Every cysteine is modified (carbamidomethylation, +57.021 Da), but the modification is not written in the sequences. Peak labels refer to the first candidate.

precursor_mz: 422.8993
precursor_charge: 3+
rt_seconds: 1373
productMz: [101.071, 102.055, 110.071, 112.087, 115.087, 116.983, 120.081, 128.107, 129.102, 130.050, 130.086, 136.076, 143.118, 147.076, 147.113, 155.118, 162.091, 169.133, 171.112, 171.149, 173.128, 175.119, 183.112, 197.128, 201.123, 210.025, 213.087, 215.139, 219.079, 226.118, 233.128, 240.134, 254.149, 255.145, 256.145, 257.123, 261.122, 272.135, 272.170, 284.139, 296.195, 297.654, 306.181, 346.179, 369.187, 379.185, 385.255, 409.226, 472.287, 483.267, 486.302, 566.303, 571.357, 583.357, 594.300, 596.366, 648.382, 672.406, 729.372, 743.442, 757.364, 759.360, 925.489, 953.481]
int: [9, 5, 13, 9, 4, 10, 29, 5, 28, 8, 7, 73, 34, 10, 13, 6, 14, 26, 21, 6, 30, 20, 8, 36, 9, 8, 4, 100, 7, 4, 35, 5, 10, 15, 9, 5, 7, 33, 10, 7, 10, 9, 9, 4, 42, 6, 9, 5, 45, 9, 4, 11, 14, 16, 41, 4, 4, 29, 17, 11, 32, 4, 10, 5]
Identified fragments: 215.139 = y2+ +PV, 272.135 = b2+ +RD, 369.187 = b3+ +P, 594.300 = b5+ +PQ, 297.654 = b5++, 757.364 = b6+ +Y, 379.185 = b6++, 953.481 = b8+ +PV, 197.128 = y2-H2O+, 296.195 = y3-H2O+, 566.303 = b10-H2O++, 729.372 = a6+, 925.489 = a8+, 101.071 = immonium Q, 112.087 = immonium R-NH3, 136.076 = immonium Y
Putative IDs:
  RDPPQYPVVPV, probability 0.99
Elemental formula: C59H91N15O16 | Error: -0.6 ppm | Backbone bonds with an ion: 6 of 10 | From protein: Non-secretory ribonuclease (RNASE2, P10153) | Neutral mass: 1265.676 Da | Specificity: one end was not made by the enzyme | Residues whose order the peaks leave open: R1-D2, P4-Q5, P7-V8, P10-V11

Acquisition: In terms of species, the sample is from Homo sapiens. The study surveys proteins other than human chorionic gonadotrophin in commercial hCG pharmaceutical formulations. Several batches of urine-derived products and one recombinant product were digested and analysed by shotgun proteomics to identify contaminating urinary proteins. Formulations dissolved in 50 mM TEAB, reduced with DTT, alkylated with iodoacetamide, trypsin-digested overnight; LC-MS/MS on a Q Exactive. Cleaved with trypsin. Spectra were acquired by HCD fragmentation; the instrument was Q Exactive.